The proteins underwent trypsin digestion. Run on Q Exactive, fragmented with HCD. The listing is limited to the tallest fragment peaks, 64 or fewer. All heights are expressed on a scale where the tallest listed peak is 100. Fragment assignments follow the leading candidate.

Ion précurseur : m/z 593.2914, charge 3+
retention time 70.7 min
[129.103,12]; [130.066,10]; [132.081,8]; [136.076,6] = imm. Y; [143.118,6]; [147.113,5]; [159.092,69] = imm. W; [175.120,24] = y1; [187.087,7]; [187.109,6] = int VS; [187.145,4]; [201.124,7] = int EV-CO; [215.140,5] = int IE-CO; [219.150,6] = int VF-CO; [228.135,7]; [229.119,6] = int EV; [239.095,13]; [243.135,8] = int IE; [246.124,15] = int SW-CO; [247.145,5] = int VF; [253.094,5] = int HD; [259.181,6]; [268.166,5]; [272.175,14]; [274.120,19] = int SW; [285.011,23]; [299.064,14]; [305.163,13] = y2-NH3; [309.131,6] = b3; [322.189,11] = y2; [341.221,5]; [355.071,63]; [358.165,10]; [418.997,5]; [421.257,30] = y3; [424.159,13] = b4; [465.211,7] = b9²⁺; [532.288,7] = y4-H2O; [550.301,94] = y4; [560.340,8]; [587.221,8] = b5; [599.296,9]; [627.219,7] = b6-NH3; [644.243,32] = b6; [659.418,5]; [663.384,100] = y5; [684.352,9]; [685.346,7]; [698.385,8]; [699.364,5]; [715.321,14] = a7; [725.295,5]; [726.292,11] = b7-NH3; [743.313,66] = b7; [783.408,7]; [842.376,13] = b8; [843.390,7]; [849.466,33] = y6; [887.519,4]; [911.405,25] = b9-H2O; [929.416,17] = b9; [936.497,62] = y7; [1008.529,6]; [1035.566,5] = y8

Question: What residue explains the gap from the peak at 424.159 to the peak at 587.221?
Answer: The two peaks differ by 163.062; this matches tyrosine (Y), residue mass 163.063.

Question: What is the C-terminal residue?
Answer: Arginine [R].

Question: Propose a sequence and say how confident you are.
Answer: NGHDYGVVSWIEVFR - 99%

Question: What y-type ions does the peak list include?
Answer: y1, y2, y3, y4, y5, y6, y7 and y8.